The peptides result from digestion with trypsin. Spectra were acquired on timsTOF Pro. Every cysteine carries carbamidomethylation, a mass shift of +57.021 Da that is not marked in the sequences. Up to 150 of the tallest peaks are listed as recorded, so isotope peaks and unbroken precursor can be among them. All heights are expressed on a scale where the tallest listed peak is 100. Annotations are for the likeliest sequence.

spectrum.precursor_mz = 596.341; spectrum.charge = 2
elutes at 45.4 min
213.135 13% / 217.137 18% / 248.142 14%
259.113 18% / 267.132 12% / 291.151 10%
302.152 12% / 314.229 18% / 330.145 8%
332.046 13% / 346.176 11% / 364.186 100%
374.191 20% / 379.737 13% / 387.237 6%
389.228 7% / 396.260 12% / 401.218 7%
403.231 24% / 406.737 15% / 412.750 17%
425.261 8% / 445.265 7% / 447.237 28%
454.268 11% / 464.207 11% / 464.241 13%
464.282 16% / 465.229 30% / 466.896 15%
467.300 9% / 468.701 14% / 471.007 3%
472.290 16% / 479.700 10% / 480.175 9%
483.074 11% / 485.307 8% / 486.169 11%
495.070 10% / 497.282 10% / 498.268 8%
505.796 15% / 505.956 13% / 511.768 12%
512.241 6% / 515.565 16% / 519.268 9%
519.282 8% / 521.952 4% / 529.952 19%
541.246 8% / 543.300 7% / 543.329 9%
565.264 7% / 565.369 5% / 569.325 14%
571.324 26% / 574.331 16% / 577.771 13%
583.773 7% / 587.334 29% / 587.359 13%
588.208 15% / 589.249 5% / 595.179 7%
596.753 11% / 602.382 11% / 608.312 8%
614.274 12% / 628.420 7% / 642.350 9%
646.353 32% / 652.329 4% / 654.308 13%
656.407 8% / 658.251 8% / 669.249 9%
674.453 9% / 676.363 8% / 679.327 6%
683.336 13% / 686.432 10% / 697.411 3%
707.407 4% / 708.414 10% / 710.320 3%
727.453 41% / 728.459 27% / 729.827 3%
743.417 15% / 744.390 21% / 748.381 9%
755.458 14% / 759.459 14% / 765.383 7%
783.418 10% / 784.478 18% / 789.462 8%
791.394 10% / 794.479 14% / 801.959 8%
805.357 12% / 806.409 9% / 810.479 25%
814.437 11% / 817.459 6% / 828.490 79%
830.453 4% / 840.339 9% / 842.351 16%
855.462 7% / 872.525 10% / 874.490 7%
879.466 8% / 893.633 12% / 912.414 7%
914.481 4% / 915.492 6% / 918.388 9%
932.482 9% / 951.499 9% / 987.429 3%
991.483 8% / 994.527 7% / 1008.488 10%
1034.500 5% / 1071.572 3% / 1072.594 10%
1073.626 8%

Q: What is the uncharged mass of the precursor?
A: 1190.667 Da [(m/z − 1.00728) × 2].

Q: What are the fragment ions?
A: 267.132 y2 +FT; 364.186 y3 +P; 465.229 y4 +T; 683.336 y6 +FA; 879.466 y8 +PV; 656.407 b6; 727.453 b7 +A; 828.490 b8 +T; 1072.594 b10 +PF; 346.176 y3-H2O; 932.482 y9-H2O; 810.479 b8-H2O; 454.268 b9-H2O²⁺; 587.334 parent-H2O²⁺; 396.260 internal-KAPV; 728.459 b7+i

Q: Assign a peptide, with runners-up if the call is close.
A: LKAPVFATPFT
Match confidence: 99%

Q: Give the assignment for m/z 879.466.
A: m/z 879.466 is y8: the last 8 residues (PVFATPFT), charge 1+.